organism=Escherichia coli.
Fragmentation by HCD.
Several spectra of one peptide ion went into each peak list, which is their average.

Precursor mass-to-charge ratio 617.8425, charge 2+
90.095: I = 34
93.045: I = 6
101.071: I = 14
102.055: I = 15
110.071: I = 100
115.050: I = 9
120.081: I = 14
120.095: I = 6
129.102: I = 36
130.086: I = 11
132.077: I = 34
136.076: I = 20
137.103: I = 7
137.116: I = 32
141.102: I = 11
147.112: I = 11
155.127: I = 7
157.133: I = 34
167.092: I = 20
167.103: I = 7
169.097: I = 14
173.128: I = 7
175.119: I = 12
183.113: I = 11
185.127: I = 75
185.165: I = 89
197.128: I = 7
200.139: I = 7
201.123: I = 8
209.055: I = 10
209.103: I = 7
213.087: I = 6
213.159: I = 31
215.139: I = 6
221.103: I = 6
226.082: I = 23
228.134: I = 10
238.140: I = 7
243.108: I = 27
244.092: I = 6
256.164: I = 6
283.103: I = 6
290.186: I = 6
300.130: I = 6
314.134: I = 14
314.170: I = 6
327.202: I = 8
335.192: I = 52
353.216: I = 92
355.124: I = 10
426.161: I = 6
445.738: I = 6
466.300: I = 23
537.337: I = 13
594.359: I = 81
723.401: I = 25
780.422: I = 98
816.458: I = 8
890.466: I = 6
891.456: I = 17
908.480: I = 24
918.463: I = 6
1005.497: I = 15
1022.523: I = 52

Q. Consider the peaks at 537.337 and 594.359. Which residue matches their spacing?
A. The difference is 57.022, which corresponds to glycine (G), residue mass 57.021.

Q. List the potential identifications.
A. VINQGEGAIPAR(+10)
P(correct): 99%
Runners-up: none found

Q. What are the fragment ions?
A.
101.071 imm Q
102.055 imm E
141.102 internal-PA-28
169.097 internal-PA
185.127 y1
185.165 a2
200.139 internal-IN-28
213.159 b2
226.082 internal-GEG-18
228.134 internal-IN
243.108 internal-NQ
244.092 internal-GEG
256.164 y2
300.130 internal-NQG
327.202 b3
353.216 y3
445.738 y9-18^2+
466.300 y4
537.337 y5
594.359 y6
723.401 y7
780.422 y8
890.466 y9-18
891.456 y9-17
908.480 y9
1005.497 y10-17
1022.523 y10

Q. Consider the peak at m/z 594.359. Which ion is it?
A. The peak at m/z 594.359 comes from y6, that is, the last 6 residues (GAIPAR), charge 1+.

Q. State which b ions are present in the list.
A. b2 and b3.